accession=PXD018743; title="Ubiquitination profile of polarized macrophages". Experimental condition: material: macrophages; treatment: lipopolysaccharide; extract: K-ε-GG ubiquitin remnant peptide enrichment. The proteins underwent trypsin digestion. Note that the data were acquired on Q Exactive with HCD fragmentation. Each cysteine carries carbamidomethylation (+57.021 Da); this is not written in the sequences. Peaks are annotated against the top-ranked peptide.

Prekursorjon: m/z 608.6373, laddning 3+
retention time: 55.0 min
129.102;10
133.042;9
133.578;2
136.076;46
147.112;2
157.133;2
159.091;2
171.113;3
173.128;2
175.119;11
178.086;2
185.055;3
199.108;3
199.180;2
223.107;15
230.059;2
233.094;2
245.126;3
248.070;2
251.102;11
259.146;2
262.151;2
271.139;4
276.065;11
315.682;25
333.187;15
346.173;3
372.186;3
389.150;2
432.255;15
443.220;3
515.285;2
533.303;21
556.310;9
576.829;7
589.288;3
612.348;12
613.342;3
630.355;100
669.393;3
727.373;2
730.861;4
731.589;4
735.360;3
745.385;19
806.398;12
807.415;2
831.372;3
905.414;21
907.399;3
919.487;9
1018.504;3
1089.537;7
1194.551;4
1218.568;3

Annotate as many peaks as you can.
175.12 (y1), 262.15 (y2), 333.19 (y3), 432.26 (y4), 533.30 (y5), 630.36 (y6), 315.68 (y6^2), 745.39 (y7), 905.41 (y8), 1018.50 (y9), 1089.54 (y10), 1218.57 (y11), 730.86 (y12^2), 251.10 (b2), 735.36 (b5), 806.40 (b6), 919.49 (b7), 1194.55 (b9), 245.13 (y2-17), 612.35 (y6-18), 727.37 (y7-18), 233.09 (b2-18), 346.17 (b3-18), 223.11 (a2), 171.11 (internal-VA), 199.11 (internal-PT), 248.07 (internal-CD-28), 276.07 (internal-CD), 372.19 (internal-K(+114.04)E), 389.15 (internal-LCD), 556.31 (internal-LK(+114.04)EA), 133.04 (Imm-C(cam)), 136.08 (Imm-Y)

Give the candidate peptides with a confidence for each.
* YSLK(+114.04)EALCDPTVASR	confident, 99%

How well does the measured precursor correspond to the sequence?
Error +0.9 ppm vs. calculated m/z 608.6367.

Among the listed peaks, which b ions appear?
b2, b5, b6, b7 and b9.